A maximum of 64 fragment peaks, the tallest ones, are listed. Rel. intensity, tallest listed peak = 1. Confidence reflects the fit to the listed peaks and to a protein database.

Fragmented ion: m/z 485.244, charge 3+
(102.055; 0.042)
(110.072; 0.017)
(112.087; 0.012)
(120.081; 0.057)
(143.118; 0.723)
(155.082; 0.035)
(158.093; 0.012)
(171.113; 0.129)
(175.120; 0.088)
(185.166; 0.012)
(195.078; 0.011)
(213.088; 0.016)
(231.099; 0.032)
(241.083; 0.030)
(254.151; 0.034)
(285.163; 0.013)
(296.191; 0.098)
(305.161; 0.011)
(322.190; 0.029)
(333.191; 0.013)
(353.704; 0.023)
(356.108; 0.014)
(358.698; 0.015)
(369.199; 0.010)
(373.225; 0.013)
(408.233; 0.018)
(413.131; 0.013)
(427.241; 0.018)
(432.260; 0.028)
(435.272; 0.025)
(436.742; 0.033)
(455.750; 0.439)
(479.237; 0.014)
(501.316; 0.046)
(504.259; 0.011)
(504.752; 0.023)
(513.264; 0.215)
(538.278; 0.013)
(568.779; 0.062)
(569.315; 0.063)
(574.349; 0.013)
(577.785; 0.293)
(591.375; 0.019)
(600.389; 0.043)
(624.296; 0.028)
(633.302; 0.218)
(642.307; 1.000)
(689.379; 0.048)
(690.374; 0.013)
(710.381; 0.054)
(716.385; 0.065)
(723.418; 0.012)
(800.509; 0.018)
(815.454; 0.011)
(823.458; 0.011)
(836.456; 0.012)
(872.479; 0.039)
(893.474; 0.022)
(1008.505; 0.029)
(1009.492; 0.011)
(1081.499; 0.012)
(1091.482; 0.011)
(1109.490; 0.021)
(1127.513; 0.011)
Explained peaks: 102.055 = imm(E); 112.087 = imm(R-NH3); 120.081 = imm(F); 143.118 = a(2); 158.093 = y(1)-NH3; 171.113 = b(2); 175.120 = y(1); 296.191 = y(4)++; 305.161 = y(2)-NH3; 322.190 = y(2); 353.704 = y(5)++; 427.241 = y(6)++; 435.272 = y(3); 455.750 = y(7)++; 479.237 = parent-H2O+++; 504.259 = y(8)-H2O++; 504.752 = y(8)-NH3++; 513.264 = y(8)++; 568.779 = y(9)-H2O++; 574.349 = y(4)-NH3; 577.785 = y(9)++; 591.375 = y(4); 633.302 = y(10)-H2O++; 642.307 = y(10)++; 689.379 = y(5)-NH3; 893.474 = y(7)-NH3
Best hit: GIEEDGFDRIFR
P(correct): 99%
Other possibilities: none found
PTMs: none | Matched intensity: 81% | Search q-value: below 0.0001 | Protein: CBS domain protein (DVU_2516, Q728T6) | Location: 78-89 | Protein's organism: Nitratidesulfovibrio vulgaris | Precursor neutral mass: 1452.710 Da

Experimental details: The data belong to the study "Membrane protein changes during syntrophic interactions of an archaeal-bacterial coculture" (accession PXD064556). The study covers Nitratidesulfovibrio vulgaris str. Hildenborough and Methanococcus maripaludis S2. Experimental condition: material: whole cells; medium: CCMA medium, anaerobic, 37 °C; time: stationary phase. Proteolytic enzyme: trypsin. Setup: Orbitrap Exploris 480, HCD.